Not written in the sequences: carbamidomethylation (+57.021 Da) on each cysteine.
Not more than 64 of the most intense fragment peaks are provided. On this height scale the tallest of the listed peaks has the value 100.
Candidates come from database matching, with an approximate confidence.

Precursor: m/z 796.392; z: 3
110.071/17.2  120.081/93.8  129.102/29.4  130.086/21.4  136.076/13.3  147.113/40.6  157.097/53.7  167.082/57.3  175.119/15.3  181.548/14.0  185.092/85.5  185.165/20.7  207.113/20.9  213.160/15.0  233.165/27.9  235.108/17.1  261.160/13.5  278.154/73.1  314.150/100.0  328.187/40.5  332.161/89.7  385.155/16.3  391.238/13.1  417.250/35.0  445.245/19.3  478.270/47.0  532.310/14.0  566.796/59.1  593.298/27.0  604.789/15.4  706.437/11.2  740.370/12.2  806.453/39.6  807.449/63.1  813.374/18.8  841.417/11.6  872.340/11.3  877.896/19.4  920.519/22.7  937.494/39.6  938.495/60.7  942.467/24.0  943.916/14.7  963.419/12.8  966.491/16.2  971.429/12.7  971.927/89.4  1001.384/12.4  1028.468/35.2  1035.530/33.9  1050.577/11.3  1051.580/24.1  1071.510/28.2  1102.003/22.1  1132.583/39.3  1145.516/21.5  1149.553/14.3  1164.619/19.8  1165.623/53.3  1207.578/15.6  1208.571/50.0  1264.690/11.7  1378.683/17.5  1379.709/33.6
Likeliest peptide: ALYEGYATVTDAPPECFLTLR - low
Peak annotations: 175.119 (y1) | 1035.530 (y8) | 1132.583 (y9) | 566.796 (y9^2) | 1149.553 (y20-18^2) | 120.081 (immonium F) | 136.076 (immonium Y)
Further peaks fit a co-eluting peptide: VLDVNLMGTFNVIR (2+, m/z 795.94): 213.160 (b2) | 328.187 (b3) | 806.453 (y7) | 937.494 (y8) | 1050.577 (y9) | 1164.619 (y10)

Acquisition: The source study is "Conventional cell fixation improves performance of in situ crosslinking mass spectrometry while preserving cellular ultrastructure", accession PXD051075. The study covers Escherichia coli and Homo sapiens. The sample: strain: A549; material: cells; treatment: no fixation; dose: 1 mM labeling reagent; time: 30 min labeling; medium: Ham's F-12K with 10% FBS. Cleaved with trypsin. Precursors were fragmented using HCD; instrument: Orbitrap Eclipse.